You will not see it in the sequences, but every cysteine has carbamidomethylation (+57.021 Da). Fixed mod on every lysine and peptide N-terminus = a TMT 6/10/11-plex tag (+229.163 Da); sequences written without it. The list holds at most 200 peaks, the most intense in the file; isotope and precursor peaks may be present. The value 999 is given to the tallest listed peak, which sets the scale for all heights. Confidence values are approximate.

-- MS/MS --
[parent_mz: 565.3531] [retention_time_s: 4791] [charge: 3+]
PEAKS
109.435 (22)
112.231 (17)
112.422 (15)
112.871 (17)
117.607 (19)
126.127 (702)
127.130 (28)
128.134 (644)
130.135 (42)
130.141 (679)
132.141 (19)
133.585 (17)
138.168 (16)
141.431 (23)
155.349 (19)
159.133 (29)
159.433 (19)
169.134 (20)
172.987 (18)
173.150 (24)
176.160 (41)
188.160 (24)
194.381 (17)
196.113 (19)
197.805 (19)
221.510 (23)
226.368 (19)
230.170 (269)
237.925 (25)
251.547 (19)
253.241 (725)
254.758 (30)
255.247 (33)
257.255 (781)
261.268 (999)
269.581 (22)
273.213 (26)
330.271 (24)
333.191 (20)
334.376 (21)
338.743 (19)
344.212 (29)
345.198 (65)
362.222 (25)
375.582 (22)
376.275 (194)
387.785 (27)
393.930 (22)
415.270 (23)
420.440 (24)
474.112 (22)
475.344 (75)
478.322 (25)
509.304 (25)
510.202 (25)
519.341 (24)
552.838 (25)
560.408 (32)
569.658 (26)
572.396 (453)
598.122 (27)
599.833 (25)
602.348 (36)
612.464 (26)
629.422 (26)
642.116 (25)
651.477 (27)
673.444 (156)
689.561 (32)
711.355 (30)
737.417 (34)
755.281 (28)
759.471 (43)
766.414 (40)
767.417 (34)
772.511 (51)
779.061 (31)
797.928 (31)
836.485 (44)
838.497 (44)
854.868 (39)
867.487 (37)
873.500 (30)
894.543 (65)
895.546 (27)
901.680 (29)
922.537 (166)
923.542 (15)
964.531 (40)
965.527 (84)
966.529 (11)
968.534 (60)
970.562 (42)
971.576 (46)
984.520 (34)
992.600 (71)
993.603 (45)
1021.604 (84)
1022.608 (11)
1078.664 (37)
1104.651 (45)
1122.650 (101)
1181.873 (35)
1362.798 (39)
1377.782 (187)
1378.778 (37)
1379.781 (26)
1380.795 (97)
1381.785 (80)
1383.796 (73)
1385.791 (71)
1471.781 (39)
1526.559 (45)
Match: DKGYVTPVK
Estimated confidence: 99%
Mods: only the fixed ones; Chemical formula: C70[13C]12H135N14[15N]3O20; Calculated monoisotopic mass: 1693.0383 Da; Error: -0.5 ppm; Backbone bonds with an ion: 8 of 8; Neutral mass: 1693.037 Da
Fragment matches:
- tag reporter, 126.127
- tag reporter, 127.130
- tag reporter, 128.134
- tag reporter, 130.135
- tag reporter, 130.141
- tag ion, 230.170
- b(1), 345.198
- y(1), 376.275
- y(2), 475.344
- y(3), 572.396
- y(4), 673.444
- b(3), 759.471
- y(5), 772.511
- a(4), 894.543
- a(4)+i, 895.546
- b(4), 922.537
- b(4)+i, 923.542
- y(7), 992.600
- y(7)+i, 993.603
- b(5), 1021.604
- b(5)+i, 1022.608
- b(6)-H2O, 1104.651
- b(6), 1122.650

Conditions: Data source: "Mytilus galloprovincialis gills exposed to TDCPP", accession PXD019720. The sample was obtained from Mytilus galloprovincialis. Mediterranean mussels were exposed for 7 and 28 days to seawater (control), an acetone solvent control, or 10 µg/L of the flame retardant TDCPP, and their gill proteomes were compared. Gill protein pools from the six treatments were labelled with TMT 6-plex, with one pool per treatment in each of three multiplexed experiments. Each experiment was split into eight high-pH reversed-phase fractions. Experimental condition: run type: fraction series; material: gills; mixed conditions: control, solvent control (acetone) and TDCPP 10 µg/L at 7 and 28 days; extract: high pH reversed-phase peptide fraction; fraction: fraction 6. The protease used was trypsin. Instrument used: LTQ Orbitrap Elite.